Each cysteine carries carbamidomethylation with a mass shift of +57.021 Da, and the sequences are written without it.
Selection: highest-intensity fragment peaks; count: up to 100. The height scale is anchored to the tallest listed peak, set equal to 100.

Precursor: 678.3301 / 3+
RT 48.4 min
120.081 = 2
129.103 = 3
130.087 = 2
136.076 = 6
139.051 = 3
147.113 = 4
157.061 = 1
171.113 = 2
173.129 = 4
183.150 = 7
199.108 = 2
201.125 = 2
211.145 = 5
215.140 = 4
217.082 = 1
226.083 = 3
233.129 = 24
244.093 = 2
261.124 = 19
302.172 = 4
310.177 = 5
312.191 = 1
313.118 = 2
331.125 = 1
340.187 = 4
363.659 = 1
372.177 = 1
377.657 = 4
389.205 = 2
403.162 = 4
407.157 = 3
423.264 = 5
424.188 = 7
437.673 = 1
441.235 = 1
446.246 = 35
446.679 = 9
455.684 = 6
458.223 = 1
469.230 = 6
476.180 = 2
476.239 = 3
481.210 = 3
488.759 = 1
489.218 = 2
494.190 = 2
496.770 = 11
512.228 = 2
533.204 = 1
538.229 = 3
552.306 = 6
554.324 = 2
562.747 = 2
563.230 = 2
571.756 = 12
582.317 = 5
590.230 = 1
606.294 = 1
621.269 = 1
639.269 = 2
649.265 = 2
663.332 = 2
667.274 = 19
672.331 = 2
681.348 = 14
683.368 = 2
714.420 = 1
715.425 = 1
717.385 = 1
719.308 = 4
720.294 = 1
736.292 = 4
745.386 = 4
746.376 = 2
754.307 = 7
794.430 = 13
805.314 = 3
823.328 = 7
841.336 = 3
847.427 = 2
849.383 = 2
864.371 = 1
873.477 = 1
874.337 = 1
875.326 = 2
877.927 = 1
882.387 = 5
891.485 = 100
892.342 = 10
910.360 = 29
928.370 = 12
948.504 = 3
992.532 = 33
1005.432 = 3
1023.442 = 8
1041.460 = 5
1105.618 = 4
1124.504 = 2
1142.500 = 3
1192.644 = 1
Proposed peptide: PYYGGESSSITPLEELYK (prob. 0.99)
Formula: C93H137N19O32
Matched intensity: 79%
Cleavages seen: 16 of 17
Source protein: Rab GDP dissociation inhibitor alpha (GDI1, P31150)
Protein's organism: Homo sapiens
Measured neutral mass: 2031.968 Da
Order not fixed by the main ion series: P1-Y2
Labelled peaks: 129.103: y(1)-H2O; 130.087: y(1)-NH3; 136.076: imm(Y); 147.113: y(1); 171.113: internal-TP-CO; 173.129: internal-SI-CO; 183.150: internal-PL-CO; 199.108: internal-TP; 201.125: internal-SI; 211.145: internal-PL; 215.140: internal-IT; 217.082: internal-ES; 226.083: internal-GGE-H2O; 233.129: a(2); 244.093: internal-GGE; 261.124: b(2); 302.172: internal-SIT; 310.177: y(2); 312.191: internal-ITP; 331.125: internal-GGES; 340.187: internal-PLE; 372.177: internal-LEE; 389.205: y(6)-NH3 2+; 407.157: internal-YGGE; 423.264: y(3); 424.188: b(3); 441.235: internal-TPLE; 446.246: y(7) 2+; 469.230: internal-PLEE; 481.210: b(4); 496.770: y(8) 2+; 538.229: b(5); 552.306: y(4); 582.317: internal-PLEEL; 649.265: b(6)-H2O; 663.332: y(5)-H2O; 667.274: b(6); 672.331: prec-H2O 3+; 681.348: y(5); 736.292: b(7)-H2O; 754.307: b(7); 794.430: y(6); 823.328: b(8)-H2O; 841.336: b(8); 873.477: y(7)-H2O; 877.927: y(16)-H2O 2+; 891.485: y(7); 910.360: b(9)-H2O; 928.370: b(9); 992.532: y(8); 1023.442: b(10)-H2O; 1041.460: b(10); 1105.618: y(9); 1142.500: b(11); 1192.644: y(10)

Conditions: The sample material stems from Homo sapiens. Fragmentation mode: HCD.